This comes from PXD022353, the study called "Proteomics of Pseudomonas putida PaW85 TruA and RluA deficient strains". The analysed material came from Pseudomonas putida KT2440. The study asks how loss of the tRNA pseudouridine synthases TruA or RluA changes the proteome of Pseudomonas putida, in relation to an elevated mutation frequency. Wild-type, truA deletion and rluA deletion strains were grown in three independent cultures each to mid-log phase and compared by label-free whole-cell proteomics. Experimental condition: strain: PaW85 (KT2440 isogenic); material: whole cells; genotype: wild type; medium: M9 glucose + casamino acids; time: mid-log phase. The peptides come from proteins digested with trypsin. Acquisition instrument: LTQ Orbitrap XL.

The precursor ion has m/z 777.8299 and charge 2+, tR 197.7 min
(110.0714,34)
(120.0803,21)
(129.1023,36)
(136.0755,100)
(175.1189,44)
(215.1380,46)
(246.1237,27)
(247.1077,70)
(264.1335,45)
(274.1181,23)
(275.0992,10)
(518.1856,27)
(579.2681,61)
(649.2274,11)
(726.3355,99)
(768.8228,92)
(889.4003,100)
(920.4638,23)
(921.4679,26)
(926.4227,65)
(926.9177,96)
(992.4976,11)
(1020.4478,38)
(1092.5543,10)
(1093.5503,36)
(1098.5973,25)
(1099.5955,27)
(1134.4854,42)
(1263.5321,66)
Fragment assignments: 175.1189 is y1 +R, 579.2681 is y4 +SWM, 726.3355 is y5 +F, 889.4003 is y6 +Y, 1020.4478 is y7 +M, 1134.4854 is y8 +N, 1263.5321 is y9 +E, 274.1181 is b2-H2O, 275.0992 is b2-NH3, 518.1856 is b4-NH3, 649.2274 is b5-NH3, 264.1335 is a2, 768.8228 is prec-H2O++, 120.0803 is imm F, 136.0755 is imm Y
First choice: QYENMYFSWMR
Certainty: confident
Modifications: none
Intensity explained: 59%
Backbone bonds with an ion: 7 of 10
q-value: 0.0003
Protein: Valine--tRNA ligase (valS, Q88P76)
Position in protein: 405-415
Species: Pseudomonas putida
Measured neutral mass: 1553.645 Da